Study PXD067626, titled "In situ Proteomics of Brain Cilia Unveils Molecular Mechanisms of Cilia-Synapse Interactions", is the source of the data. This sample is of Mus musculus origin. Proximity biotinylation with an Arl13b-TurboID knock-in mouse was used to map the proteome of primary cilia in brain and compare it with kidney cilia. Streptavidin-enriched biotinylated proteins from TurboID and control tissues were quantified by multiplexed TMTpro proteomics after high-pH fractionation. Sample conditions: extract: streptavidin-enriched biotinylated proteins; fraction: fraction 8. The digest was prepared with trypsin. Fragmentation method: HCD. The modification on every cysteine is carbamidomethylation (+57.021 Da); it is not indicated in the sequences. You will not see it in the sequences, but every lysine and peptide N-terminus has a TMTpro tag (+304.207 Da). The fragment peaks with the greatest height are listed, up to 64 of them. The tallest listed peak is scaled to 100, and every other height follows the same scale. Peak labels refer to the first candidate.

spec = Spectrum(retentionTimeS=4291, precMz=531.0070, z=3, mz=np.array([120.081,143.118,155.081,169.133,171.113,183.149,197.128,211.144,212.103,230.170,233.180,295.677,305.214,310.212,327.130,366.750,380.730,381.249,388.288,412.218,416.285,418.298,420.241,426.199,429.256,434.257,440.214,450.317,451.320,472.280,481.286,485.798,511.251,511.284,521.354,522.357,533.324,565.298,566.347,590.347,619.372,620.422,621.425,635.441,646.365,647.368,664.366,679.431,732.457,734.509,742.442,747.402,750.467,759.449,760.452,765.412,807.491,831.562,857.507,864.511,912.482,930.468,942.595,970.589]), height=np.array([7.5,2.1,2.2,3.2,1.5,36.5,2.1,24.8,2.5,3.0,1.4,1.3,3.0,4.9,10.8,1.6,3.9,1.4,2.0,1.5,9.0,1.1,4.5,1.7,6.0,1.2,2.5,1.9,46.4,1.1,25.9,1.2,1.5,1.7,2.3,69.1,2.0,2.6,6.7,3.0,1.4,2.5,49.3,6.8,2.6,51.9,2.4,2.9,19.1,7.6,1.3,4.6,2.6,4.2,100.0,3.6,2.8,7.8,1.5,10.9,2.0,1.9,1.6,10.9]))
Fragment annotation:
451.320 y1 +K
522.357 y2 +A
621.425 y3 +V
734.509 y4 +I
831.562 y5 +P
416.285 y5^2
420.241 b1 +D
533.324 b2 +L
590.347 b3 +G
647.368 b4 +G
760.452 b5 +L
857.507 b6 +P
970.589 b7 +I
742.442 b5-H2O
619.372 a4
732.457 a5
942.595 a7
143.118 int(LG-CO)
171.113 int(LG)
183.149 int(LP-CO)
211.144 int(LP)
310.212 int(PIV)
381.249 int(GLPI)
305.214 intact tag
Interpretation: DLGGLPIVAK (99%)
Modified residues: only the fixed ones; Elemental formula: C61[13C]14H129N13[15N]4O19; Calculated monoisotopic mass: 1590.0002 Da; Explained intensity: 75%; Bonds covered: 9 of 9; Source protein: Armadillo repeat-containing X-linked protein 3 (Armcx3, Q8BHS6); Residues: 161-170; Taxon: Mus musculus; Order not shown by the fragments: none